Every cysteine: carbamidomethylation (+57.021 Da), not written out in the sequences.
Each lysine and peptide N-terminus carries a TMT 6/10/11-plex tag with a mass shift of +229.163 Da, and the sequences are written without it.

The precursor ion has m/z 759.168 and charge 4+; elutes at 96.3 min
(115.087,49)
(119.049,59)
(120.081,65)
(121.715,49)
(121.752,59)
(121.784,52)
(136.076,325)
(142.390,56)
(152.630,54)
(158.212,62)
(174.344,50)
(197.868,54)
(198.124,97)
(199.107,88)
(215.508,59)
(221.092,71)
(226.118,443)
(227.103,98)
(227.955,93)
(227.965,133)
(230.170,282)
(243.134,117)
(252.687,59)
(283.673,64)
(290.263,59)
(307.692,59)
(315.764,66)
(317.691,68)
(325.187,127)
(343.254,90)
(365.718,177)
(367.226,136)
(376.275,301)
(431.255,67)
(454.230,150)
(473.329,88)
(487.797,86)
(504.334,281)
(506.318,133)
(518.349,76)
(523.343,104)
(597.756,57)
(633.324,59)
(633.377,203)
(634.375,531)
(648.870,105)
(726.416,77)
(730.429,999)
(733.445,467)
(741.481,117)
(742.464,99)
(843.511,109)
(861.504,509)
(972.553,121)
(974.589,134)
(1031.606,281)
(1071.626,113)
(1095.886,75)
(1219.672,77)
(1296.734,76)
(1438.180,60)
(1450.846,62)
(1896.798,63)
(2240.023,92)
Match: LYQVQLGMGYLELPQVELPEQK (very likely)
Formula: C134[13C]8H227N29[15N]2O39S
Intensity explained: 72%
Backbone bonds with an ion: 16 of 21
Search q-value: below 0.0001
From protein: Protein flightless-1 (fliI, Q24020)
Location: 734-755
Protein's organism: Drosophila melanogaster
Observed mass: 3032.643 Da
Fragment ions: imm(Y) 136.076; PQ-28 internal 198.124; PE-28 internal 199.107; GY internal 221.092; PQ internal 226.118; PE internal 227.103; cleaved tag 230.170; LE internal 243.134; PQV internal 325.187; b1 343.254; y4(2+) 365.718; y1 376.275; PQVE internal 454.230; y2 504.334; b2 506.318; y3 633.377; b3 634.375; y9(2+) 648.870; y4 730.429; b4 733.445; y5 843.511; b5 861.504; y6 972.553; b6 974.589; b7 1031.606; y7 1071.626; b9 1219.672; y9 1296.734

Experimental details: Source organism: Drosophila melanogaster. Sample conditions: material: embryos; time: 18-24 h after egg laying; extract: anti-HA immunoprecipitation; mixed conditions: BRWD3-HA IP and Oregon-R control IP, 3 replicates each. Digest: trypsin. Mass spectrometer: Orbitrap Fusion. Fragmentation method: HCD.